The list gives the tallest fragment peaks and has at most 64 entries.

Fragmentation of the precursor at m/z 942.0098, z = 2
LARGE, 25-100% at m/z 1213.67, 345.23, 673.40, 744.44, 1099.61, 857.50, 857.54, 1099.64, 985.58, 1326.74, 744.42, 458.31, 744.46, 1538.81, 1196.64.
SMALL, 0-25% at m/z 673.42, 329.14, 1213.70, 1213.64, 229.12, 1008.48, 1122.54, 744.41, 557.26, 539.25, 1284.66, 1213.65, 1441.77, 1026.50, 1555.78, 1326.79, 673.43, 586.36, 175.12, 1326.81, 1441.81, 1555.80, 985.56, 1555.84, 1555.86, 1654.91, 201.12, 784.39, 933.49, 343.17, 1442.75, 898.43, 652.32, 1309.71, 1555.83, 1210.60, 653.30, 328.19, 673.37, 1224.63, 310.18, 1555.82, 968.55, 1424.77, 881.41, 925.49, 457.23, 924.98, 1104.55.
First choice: EVVNDLNNQLASQIGIR, 99%
PTMs: none | Monoisotopic mass: 1881.9908 Da | Cleavages seen: 14 of 16 | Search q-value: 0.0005 | Protein match: Myosin head (A0A0K0E2W2) | Position in protein: 1725-1741 | Taxon: Strongyloides stercoralis | Observed mass: 1882.005 Da | Order taken from the database: E1-V2, G15-I16
Fragment matches: 175.12 y1; 345.23 y3; 458.31 y4; 586.36 y5; 673.40 y6; 744.44 y7; 857.54 y8; 985.58 y9; 1099.61 y10; 1213.67 y11; 1326.74 y12; 1441.77 y13; 1555.82 y14; 1654.91 y15; 229.12 b2; 328.19 b3; 557.26 b5; 784.39 b7; 898.43 b8; 1026.50 b9; 1210.60 b11; 1538.81 b14; 968.55 y9-NH3; 1196.64 y11-NH3; 1309.71 y12-NH3; 1424.77 y13-NH3; 310.18 b3-H2O; 539.25 b5-H2O; 652.32 b6-H2O; 653.30 b6-NH3; 881.41 b8-NH3; 1008.48 b9-H2O; 1122.54 b10-NH3; 201.12 a2; 933.49 parent-NH3^2

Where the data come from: Sample organism: Strongyloides stercoralis. The sample was digested using trypsin. The experiment used TripleTOF 5600 as its mass spectrometer.